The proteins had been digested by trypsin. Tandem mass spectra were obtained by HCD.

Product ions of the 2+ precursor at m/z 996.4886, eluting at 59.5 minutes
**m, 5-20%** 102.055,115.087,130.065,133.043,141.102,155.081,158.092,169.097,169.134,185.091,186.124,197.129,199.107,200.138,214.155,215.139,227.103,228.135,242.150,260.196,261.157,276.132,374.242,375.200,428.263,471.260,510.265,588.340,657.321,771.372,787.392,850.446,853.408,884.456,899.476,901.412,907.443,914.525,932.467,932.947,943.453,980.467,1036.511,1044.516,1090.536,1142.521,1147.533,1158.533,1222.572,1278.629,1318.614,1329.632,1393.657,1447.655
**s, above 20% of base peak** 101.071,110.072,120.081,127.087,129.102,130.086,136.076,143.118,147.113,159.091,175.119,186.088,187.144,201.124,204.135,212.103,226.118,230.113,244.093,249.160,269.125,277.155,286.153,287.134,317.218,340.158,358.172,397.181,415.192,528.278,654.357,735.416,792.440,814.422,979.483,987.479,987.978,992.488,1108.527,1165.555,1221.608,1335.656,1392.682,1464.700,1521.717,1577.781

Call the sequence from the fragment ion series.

Precursor record: m/z 996.4886 | charge 2+ | neutral mass 1990.963 Da.

y series read C-terminus first; origin at water plus a proton (19.018):
y1 147.113: +128.095 = K
y2 260.196: +113.083 = L/I
y3 317.218: +57.022 = G
y5 588.340: +271.122 = a gap that fits D + R (order open)
y6 735.416: +147.076 = F
y7 850.446: +115.030 = D
y8 979.483: +129.037 = E
y9 1108.527: +129.044 = E
y10 1221.608: +113.081 = L/I
y11 1335.656: +114.048 = N
y12 1464.700: +129.044 = E
y13 1577.781: +113.081 = L/I
Delta (MH+ - last y): 414.19 = an unread stretch

Starting from a proton (1.007), the b series reads from the N-terminus:
b2 186.088: +185.081 = a gap that fits A + N, or G + Q (order open)
b3 287.134: +101.046 = T
b4 415.192: +128.058 = Q
b5 528.278: +113.086 = L/I
b6 657.321: +129.043 = E
b7 771.372: +114.051 = N
b8 884.456: +113.084 = L/I

Sequence with mass gaps: <gap 185.081>TQLENLEEDF<gap 271.122>GLK. L is written for L/I.

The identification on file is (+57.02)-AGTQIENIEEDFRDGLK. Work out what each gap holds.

(+57.02)-AG accounts for the 185.081 gap (calc. 185.080).
RD accounts for the 271.122 gap (calc. 271.128).
Calculated mass 1990.960 Da; observed 1990.963 Da.

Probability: 90%
Marked peaks: imm(F) (120.081), b4 (415.192), a1 (101.071), y9 (1108.527), y12 (1464.700), y6 (735.416), b4-H2O (397.181), y1 (147.113), y1-H2O (129.102), b2 (186.088), y11 (1335.656), b5 (528.278), prec-NH3++ (987.978), int. TQ-H2O (212.103), y8 (979.483), b3-H2O (269.125), int. TQ (230.113), y13 (1577.781), y1-NH3 (130.086), y3 (317.218), b3 (287.134), prec-H2O++ (987.479), y10 (1221.608), int. EN (244.093), int. QI (242.150), b8 (884.456), a2 (158.092), y7 (850.446), y11-NH3 (1318.614), imm(E) (102.055), int. NI (228.135), b6 (657.321), y16++ (932.467), b7 (771.372), b5-H2O (510.265), y12-NH3 (1447.655), y2 (260.196), b10 (1142.521), y5 (588.340), int. QI-CO (214.155), int. NI-CO (200.138)